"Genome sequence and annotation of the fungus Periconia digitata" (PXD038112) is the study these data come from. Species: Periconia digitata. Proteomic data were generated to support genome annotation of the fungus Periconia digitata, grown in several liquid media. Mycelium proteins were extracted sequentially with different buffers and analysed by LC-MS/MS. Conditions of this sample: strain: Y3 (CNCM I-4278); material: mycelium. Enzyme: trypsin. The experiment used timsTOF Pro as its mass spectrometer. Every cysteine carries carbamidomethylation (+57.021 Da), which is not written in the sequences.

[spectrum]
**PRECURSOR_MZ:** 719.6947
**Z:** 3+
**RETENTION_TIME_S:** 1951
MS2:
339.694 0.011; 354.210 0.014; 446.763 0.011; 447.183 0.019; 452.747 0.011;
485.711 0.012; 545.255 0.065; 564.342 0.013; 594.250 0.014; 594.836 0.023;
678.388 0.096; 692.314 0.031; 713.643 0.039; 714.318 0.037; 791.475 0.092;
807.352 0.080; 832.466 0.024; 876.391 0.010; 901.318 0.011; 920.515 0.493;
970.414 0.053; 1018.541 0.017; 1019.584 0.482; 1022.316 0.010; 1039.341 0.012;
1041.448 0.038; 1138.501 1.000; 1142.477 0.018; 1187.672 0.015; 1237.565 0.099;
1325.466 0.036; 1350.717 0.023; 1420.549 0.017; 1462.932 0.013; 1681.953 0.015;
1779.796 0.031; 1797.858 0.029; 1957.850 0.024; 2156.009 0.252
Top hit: KGPAPLNLEVPAYDFPEDGK
ID confidence: 99%
Modified residues: none
Precursor mass error: -7.7 ppm
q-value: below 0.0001
Organism: Periconia digitata
Order not shown by the fragments: K1-A4, P5-L6, P16-K20
Peak labels:
mz,ion
545.255,y5
692.314,y6
807.352,y7
970.414,y8
485.711,y8++
1041.448,y9
1138.501,y10
1237.565,y11
354.210,b4
564.342,b6
678.388,b7
339.694,b7++
791.475,b8
920.515,b9
1019.584,b10
1187.672,b12
1350.717,b13
447.183,int(PAYD)
594.250,int(PAYDF)